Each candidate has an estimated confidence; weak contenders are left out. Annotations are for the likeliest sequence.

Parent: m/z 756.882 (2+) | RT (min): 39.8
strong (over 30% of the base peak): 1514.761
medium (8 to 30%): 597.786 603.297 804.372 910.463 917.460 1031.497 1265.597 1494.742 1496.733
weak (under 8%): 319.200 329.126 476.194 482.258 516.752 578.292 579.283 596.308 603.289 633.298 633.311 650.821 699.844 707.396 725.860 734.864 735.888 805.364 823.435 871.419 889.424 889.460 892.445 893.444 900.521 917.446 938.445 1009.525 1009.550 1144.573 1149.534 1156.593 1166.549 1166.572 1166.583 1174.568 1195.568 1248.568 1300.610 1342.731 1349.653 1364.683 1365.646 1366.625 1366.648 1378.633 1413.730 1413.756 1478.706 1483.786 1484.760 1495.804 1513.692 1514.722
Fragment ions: none made
Likeliest peptide: none found
Precursor neutral mass: 1511.749 Da

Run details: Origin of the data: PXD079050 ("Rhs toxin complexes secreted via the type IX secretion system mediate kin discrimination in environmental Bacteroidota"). This sample is of Chryseobacterium nematophagum origin. Experimental condition: material: culture supernatant (secreted proteins); time: overnight culture; extract: TCA precipitation. Proteolysis: trypsin. Instrument | timsTOF HT.